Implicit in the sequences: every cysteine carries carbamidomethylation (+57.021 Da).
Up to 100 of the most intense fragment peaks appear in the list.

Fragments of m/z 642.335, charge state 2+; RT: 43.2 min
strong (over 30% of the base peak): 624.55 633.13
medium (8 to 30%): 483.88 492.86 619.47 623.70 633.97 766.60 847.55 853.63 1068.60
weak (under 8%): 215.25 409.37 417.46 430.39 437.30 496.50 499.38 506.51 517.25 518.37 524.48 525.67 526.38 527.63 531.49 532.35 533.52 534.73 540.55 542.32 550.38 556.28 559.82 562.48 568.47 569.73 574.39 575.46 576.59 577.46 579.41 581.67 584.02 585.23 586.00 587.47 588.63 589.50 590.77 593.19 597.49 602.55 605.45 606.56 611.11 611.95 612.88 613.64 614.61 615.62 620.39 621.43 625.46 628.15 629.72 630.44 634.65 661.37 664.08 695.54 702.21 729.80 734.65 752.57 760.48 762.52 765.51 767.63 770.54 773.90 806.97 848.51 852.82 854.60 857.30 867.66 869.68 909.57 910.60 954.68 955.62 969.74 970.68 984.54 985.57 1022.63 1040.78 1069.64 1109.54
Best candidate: LSVHSVEDLER (almost certain)
PTMs: none
Formula: C54H90N16O20
Monoisotopic mass: 1282.6517 Da
Share of listed intensity explained: 41%
Protein match: Golgi-associated PDZ and coiled-coil motif-containing protein (Gopc, Q8BH60)
Species: Mus musculus
Precursor neutral mass: 1282.655 Da
Order taken from the database: L1-V3, L9-R11
Fragment assignments: 409.37 (a4), 417.46 (y3), 437.30 (b4), 483.88 (y8-H2O++), 492.86 (y8++), 524.48 (b5), 532.35 (y4), 605.45 (b6-H2O), 623.70 (b6), 633.13 (precursor-H2O++), 661.37 (y5), 760.48 (y6), 847.55 (y7), 848.51 (y7 isotope), 867.66 (b8), 984.54 (y8), 985.57 (y8 isotope)

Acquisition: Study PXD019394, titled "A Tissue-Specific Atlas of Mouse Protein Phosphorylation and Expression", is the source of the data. This one is from Mus musculus. Conditions of this sample: run type: fraction series; material: brain; extract: whole proteome, in-gel tryptic digest; fraction: 7. Proteolytic enzyme: trypsin. Instrument used: LTQ Orbitrap. Fragmentation used: CID. The fragment scans are low resolution (about ±0.5 m/z).